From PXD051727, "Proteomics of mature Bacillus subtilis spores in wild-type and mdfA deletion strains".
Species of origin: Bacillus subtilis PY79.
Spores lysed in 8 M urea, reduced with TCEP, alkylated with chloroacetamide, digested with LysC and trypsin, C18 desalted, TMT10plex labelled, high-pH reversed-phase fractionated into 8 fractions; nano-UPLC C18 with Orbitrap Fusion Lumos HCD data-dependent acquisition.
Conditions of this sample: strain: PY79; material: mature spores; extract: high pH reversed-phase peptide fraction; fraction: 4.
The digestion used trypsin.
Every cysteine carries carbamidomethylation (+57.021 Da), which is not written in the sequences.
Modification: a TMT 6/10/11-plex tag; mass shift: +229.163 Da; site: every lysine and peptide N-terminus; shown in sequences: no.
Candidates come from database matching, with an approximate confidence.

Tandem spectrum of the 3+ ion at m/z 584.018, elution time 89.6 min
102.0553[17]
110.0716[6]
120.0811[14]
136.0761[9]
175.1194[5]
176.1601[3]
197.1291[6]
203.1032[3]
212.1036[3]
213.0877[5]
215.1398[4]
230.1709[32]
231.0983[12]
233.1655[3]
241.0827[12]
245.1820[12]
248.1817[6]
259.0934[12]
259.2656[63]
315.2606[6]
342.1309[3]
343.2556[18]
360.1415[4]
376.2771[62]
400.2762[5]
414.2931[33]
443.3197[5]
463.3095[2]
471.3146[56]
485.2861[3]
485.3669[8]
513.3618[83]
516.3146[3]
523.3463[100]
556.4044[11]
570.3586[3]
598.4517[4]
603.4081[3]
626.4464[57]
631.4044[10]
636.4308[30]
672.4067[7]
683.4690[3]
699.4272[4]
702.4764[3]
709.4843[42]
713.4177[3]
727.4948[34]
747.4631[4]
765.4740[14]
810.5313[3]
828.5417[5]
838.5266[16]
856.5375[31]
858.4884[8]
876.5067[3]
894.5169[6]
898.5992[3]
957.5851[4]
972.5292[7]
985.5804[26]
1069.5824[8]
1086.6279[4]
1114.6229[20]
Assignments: y1 +K (376.28), y2 +F (523.35), y3 +L (636.43), y4 +E (765.47), y5 +E (894.52), b1 +L (343.26), b2 +A (414.29), b3 +V (513.36), b4 +I (626.45), b5 +T (727.49), b6 +E (856.54), b7 +E (985.58), b8 +E (1114.62), y4-H2O (747.46), y5-H2O (876.51), b5-H2O (709.48), b6-H2O (838.53), a1 (315.26), a3 (485.37), a4 (598.45), a6 (828.54), a7 (957.59), a8 (1086.63), internal-IT-H2O (197.13), internal-TE-CO (203.10), internal-TE-H2O (213.09), internal-IT (215.14), internal-TE (231.10), internal-EE-H2O (241.08), internal-EE (259.09), internal-TEE-H2O (342.13), internal-TEE (360.14), imm E (102.06), imm F (120.08), intact tag (230.17)
Matches: {"LAVITEEELFK": "99%"}
Formula: C76[13C]8H138N14[15N]2O23 | Theoretical neutral mass: 1749.0330 Da | Share of listed intensity explained: 74% | Bonds covered: 10 of 10 | From protein: Transcription-repair-coupling factor (mfd, P37474) | Position in protein: 466-476 | Organism: Bacillus subtilis | Order not shown by the fragments: none